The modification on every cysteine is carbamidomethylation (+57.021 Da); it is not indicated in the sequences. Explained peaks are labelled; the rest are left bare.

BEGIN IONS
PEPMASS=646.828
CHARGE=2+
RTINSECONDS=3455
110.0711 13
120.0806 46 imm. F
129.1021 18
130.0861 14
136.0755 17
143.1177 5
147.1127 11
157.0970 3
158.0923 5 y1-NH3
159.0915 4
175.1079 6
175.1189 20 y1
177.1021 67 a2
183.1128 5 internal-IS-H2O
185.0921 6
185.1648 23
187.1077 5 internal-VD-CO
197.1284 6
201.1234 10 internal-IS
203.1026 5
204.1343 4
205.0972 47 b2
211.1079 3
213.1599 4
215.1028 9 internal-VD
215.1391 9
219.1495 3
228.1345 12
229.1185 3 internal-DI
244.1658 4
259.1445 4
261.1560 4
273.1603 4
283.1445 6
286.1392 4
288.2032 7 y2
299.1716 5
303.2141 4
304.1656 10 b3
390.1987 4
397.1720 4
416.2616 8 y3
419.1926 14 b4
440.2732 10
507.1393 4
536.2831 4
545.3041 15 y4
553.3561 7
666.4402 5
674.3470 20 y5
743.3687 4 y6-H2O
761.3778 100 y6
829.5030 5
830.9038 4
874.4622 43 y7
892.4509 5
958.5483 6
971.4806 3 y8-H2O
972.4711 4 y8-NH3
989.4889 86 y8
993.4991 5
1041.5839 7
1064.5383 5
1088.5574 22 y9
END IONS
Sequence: GFVDISEEQIR
P(correct): 99%
Elemental formula: C56H89N15O20; Calculated monoisotopic mass: 1291.6408 Da; Bonds covered: 9 of 10; Precursor neutral mass: 1291.641 Da

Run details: The peptides come from proteins digested with trypsin. Measured on Orbitrap Exploris 480 (HCD).